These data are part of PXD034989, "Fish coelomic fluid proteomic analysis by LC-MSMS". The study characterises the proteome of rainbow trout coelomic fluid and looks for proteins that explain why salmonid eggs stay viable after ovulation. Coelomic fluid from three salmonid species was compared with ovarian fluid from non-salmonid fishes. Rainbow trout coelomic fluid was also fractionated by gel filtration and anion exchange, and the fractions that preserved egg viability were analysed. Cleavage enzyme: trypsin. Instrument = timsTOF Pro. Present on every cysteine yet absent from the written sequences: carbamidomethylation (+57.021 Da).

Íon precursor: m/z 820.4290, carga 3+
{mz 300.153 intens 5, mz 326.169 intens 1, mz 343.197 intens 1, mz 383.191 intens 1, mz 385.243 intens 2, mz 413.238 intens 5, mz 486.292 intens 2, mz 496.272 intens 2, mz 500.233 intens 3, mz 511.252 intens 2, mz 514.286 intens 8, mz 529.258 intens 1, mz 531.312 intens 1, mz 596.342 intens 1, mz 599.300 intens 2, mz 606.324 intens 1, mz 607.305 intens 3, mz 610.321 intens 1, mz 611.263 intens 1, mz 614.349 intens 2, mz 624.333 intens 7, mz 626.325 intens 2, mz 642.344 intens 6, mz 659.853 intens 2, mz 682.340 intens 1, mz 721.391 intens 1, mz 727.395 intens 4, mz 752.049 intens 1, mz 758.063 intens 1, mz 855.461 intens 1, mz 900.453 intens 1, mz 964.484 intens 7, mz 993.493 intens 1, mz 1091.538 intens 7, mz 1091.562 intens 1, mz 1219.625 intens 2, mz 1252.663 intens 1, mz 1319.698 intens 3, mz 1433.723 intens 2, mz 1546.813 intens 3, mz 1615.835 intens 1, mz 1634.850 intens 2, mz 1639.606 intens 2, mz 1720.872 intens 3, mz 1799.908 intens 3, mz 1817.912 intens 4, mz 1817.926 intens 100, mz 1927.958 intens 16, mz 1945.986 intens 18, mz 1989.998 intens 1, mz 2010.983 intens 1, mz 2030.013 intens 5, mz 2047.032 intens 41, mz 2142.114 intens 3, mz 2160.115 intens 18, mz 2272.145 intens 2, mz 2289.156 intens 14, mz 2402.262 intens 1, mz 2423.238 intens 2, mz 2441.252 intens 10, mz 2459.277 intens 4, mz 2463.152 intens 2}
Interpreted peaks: 721.391 -> y6, 1091.538 -> y10, 1219.625 -> y11 +K, 610.321 -> y11^2+, 659.853 -> y12^2+ +V, 1433.723 -> y13 +D, 1546.813 -> y14 +L, 1720.872 -> y16 +SS, 1817.926 -> y17 +P, 1945.986 -> y18 +Q, 2047.032 -> y19 +T, 2160.115 -> y20 +L, 2289.156 -> y21 +E, 2402.262 -> y22 +L, 300.153 -> b3 +GLE, 413.238 -> b4 +L, 514.286 -> b5 +T, 642.344 -> b6 +Q, 1615.835 -> y15-H2O, 1799.908 -> y17-H2O, 900.453 -> y17-H2O^2+, 1927.958 -> y18-H2O, 964.484 -> y18-H2O^2+, 2030.013 -> y19-NH3, 2142.114 -> y20-H2O, 2272.145 -> y21-NH3, 496.272 -> b5-H2O, 624.333 -> b6-H2O, 385.243 -> a4, 486.292 -> a5, 614.349 -> a6, 2459.277 -> precursor, 343.197 -> internal LTQ, 500.233 -> internal PSSLD, 599.300 -> internal PSSLDV
Likeliest peptide: GLELTQPSSLDVKPGESLSITCK
Confidence: firm, 99%
Matched intensity: 84%
Bonds covered: 13 of 22
Protein: Ig-like domain-containing protein (A0A8C7Q1G7)
Protein positions: 1-23
Precursor neutral mass: 2458.265 Da
Order taken from the database: P14-S17, L18-K23